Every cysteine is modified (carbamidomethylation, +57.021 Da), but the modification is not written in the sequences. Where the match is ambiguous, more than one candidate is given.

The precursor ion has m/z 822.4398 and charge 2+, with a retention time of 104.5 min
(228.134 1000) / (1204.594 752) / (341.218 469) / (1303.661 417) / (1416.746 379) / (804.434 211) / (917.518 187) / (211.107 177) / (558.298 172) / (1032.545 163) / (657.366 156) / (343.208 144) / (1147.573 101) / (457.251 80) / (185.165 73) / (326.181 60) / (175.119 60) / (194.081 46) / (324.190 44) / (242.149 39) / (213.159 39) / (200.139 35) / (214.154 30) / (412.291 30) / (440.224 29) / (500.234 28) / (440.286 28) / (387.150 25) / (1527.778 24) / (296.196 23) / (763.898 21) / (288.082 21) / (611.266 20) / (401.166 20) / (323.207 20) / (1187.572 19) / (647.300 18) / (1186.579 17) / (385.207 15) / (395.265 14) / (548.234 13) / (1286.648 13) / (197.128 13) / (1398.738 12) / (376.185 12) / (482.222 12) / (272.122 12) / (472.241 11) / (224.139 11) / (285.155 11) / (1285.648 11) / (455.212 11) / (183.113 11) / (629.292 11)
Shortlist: {"VQLVGDDLFVTNPAR": "very high"}
Formula: C73H118N20O23
Error: -1.7 ppm
Explained intensity: 95%
Bond coverage: 12 of 14
Organism: Ruegeria pomeroyi
Measured neutral mass: 1642.865 Da
Ions assigned: {"228.134": "b2", "1204.594": "y11", "341.218": "b3", "1303.661": "y12", "1416.746": "y13", "804.434": "y7", "917.518": "y8", "211.107": "b2-NH3", "558.298": "y5", "1032.545": "y9", "657.366": "y6", "343.208": "y3", "1147.573": "y10", "457.251": "y4", "185.165": "internal LV-CO", "326.181": "y3-NH3", "175.119": "y1", "324.190": "b3-NH3", "242.149": "internal QL", "213.159": "internal LV", "200.139": "a2", "214.154": "internal QL-CO", "412.291": "a4", "440.224": "y4-NH3", "440.286": "b4", "387.150": "internal VGDD", "1527.778": "y14-NH3", "763.898": "y14-H2O²⁺", "288.082": "internal GDD", "401.166": "internal GDDL", "323.207": "b3-H2O", "1187.572": "y11-NH3", "1186.579": "y11-H2O", "385.207": "internal LVGD", "1286.648": "y12-H2O M+1", "376.185": "internal DLF", "272.122": "internal VGD", "1285.648": "y12-H2O"}

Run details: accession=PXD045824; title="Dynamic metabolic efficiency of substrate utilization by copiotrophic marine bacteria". Species listed for the study: Alteromonas macleodii and Ruegeria pomeroyi DSS-3. Sample conditions: strain: DSS-3; material: cells; medium: acetate. Protein digestion was performed with trypsin. Tandem mass spectra were obtained on Orbitrap Fusion.